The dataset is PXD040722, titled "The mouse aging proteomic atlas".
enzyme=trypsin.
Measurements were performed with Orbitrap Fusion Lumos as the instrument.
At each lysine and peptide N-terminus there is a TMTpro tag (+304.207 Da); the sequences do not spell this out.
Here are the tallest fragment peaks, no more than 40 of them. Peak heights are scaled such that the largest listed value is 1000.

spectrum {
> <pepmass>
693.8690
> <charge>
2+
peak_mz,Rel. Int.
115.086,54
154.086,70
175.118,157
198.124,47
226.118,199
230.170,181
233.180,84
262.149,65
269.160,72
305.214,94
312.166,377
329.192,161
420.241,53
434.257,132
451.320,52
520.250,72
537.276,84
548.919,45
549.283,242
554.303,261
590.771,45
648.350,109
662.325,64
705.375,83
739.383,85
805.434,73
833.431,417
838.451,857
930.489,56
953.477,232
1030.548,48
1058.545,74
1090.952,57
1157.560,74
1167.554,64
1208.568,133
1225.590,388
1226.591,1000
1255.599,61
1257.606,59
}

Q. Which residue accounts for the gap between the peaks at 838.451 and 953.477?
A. Taking the difference yields 115.026, in agreement with aspartate (D), residue mass 115.027.

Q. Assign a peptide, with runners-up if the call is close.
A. EDVGQPQPGR
Confidence: high

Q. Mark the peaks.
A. y1 = 175.12 | int QP-28 = 198.12 | int QP = 226.12 | tag ion = 305.21 | y3-17 = 312.17 | y3 = 329.19 | b1 = 434.26 | y5-17 = 537.28 | b2 = 549.28 | y5 = 554.30 | b3 = 648.35 | b4 = 705.38 | y7 = 739.38 | a5 = 805.43 | b5 = 833.43 | y8 = 838.45 | b6 = 930.49 | y9 = 953.48 | a7 = 1030.55 | b7 = 1058.55

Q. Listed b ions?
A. b1, b2, b3, b4, b5, b6 and b7.